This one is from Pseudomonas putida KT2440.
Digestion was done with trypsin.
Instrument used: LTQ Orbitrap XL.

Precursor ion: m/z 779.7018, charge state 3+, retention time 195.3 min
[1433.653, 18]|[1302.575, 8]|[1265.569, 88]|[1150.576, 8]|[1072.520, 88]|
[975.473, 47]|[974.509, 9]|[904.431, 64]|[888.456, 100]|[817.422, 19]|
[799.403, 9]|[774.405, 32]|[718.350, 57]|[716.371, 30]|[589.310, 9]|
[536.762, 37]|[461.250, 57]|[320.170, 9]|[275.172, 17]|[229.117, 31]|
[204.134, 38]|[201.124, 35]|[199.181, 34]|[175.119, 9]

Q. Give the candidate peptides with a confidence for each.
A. YRPALDTAFDDPAWEQWAGK - secure, 99%

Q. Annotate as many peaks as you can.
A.
int LD-CO 201.124
y2 204.134
int LD 229.117
y3 275.172
b2 320.170
y4 461.250
y9^2 536.762
y5 589.310
b6 716.371
y6 718.350
b7-H2O 799.403
b7 817.422
b8 888.456
y7 904.431
y8 975.473
y9 1072.520
b11 1265.569
y11 1302.575
b13 1433.653